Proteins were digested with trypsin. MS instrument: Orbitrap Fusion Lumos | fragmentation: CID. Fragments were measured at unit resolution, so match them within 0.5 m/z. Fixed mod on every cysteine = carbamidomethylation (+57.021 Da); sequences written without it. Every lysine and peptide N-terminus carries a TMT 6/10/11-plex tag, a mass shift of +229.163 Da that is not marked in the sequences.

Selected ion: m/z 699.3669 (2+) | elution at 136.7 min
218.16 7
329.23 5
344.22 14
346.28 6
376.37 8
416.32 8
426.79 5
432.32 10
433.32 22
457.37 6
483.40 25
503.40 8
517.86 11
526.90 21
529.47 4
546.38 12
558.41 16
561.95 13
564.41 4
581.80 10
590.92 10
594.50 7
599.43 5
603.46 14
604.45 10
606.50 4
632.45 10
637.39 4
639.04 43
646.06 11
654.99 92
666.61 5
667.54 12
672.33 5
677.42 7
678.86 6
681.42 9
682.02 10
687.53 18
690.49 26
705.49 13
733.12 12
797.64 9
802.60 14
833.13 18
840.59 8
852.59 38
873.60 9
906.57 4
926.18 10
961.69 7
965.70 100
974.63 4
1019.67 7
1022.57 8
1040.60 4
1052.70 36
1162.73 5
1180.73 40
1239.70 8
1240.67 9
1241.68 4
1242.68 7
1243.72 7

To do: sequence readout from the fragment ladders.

The neutral mass of the precursor (m/z 699.3669, 2+) is 1396.719 Da.

The y ladder begins at 19.018 (water plus a proton) and is read from the C-terminus:
y2 218.16: +199.14 = possibly A + Q
y3 346.28: +128.12 = Q
y4 433.32: +87.04 = S
y5 546.38: +113.06 = L/I
y7 840.59: +294.21 = possibly F + F, or F + M(+15.99), or M + Y, or M(+15.99) + M(+15.99)
y9 1040.60: +200.01 = possibly A + E, or L/I + S, or T + V
The gap from the last y ion to the whole peptide (MH+) is 357.13, which corresponds to Q with the terminal +229.16

With a proton (1.007) as the starting point, the b ladder from the N-terminus reads:
b ion 558.41: +557.40 = residues not identified by this step
b ion 705.49: +147.08 = F
b ion 852.59: +147.10 = F
b ion 965.70: +113.11 = L/I
b ion 1052.70: +87.00 = S
b ion 1180.73: +128.03 = Q
The whole peptide (MH+ - H2O) lies 198.99 above the last b ion, matching possibly A + Q

From these steps alone: Q[200.01]FFLSQ[199.14]. Read L as L or I.

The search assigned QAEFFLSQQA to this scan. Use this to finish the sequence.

200.01 Da is AE, whose residues add up to 200.080.
199.14 Da is QA, whose residues add up to 199.096.
The peptide's calculated mass is 1396.719 Da.

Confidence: very strong, 99%
Peaks accounted for: 218.16 [y2+], 329.23 [y3-NH3+], 346.28 [y3+], 416.32 [y4-NH3+], 433.32 [y4+], 529.47 [y5-NH3+], 546.38 [y5+], 558.41 [b3+], 677.42 [a4+], 687.53 [b4-H2O+], 690.49 [parent-H2O++], 705.49 [b4+], 840.59 [y7+], 852.59 [b5+], 965.70 [b6+], 1022.57 [y9-H2O+], 1040.60 [y9+], 1052.70 [b7+], 1162.73 [b8-H2O+], 1180.73 [b8+]